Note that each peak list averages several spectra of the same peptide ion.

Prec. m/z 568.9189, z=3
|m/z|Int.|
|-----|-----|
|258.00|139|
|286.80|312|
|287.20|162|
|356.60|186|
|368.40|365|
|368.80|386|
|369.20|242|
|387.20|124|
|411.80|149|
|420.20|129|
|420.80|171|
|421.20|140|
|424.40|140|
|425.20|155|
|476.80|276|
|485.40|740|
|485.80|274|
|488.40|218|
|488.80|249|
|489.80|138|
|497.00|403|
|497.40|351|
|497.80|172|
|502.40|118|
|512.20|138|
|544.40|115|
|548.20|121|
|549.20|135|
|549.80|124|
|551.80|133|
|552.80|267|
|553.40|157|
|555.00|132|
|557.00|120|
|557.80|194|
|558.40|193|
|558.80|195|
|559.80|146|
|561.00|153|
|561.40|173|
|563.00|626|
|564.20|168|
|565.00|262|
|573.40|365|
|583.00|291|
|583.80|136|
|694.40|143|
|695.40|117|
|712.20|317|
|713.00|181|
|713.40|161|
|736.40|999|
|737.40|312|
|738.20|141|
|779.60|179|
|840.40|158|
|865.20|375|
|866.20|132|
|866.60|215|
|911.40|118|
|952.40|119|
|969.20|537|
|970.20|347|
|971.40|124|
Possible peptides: {"M(ox)NYSAEQEYPDLTK": 0.99}
Molecular formula: C73H109N17O28S | Share of listed intensity explained: 44% | Cleavages seen: 7 of 13 | Residues whose order the peaks leave open: M1-Y3, P10-K14
Identified fragments: {"y6": 736.40, "b8^2": 485.40, "precursor-18^3": 563.00, "b8": 969.20, "y8^2": 497.00, "y6^2": 368.80, "y7": 865.20, "y5": 573.40, "b8 iso1": 970.20, "b6": 712.20, "y6 iso1": 737.40, "b5": 583.00, "y13^2 or b13^2": 779.60, "b7^2": 420.80, "b3": 425.20, "b4": 512.20, "y7 iso1": 866.20}

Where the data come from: The sample was obtained from Danio rerio. The peptide ions were fragmented by CID. Low-resolution MS/MS; allow 0.5 m/z on fragment masses.